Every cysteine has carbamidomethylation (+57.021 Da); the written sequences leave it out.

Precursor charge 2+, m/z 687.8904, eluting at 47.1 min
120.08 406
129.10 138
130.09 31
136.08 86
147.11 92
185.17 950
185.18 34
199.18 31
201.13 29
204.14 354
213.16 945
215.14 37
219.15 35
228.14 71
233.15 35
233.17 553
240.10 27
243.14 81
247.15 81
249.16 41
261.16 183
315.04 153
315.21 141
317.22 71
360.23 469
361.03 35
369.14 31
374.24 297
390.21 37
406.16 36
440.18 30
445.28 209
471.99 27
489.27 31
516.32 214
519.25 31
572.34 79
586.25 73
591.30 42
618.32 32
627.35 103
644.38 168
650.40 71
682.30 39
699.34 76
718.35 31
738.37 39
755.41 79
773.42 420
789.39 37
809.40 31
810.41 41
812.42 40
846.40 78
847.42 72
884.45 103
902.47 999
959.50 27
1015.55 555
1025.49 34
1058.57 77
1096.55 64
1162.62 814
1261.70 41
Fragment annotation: {"147.11": "y1", "204.14": "y2", "317.22": "y3", "374.24": "y4", "445.28": "y5", "516.32": "y6", "644.38": "y7", "773.42": "y8", "902.47": "y9", "1015.55": "y10", "1162.62": "y11", "213.16": "b2", "360.23": "b3", "1058.57": "b10", "129.10": "y1-H2O", "130.09": "y1-NH3", "627.35": "y7-NH3", "755.41": "y8-H2O", "884.45": "y9-H2O", "185.17": "a2", "215.14": "int(IE-CO)", "219.15": "int(VF-CO)", "228.14": "int(GIG)", "233.17": "int(FI-CO)", "243.14": "int(IE)", "247.15": "int(VF)", "261.16": "int(FI)", "390.21": "int(FIE)", "489.27": "int(VFIE)", "519.25": "int(FIEE)", "120.08": "immonium F"}
Peptide candidates: {"IVFIEEQAAGIGK": "99%"}
Modifications: none
Mass error: +7.8 ppm
Explained intensity: 84%
Bonds covered: 11 of 12
Species: Homo sapiens
Precursor neutral mass: 1373.766 Da

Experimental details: The sample material stems from Homo sapiens. Ions fragmented via HCD.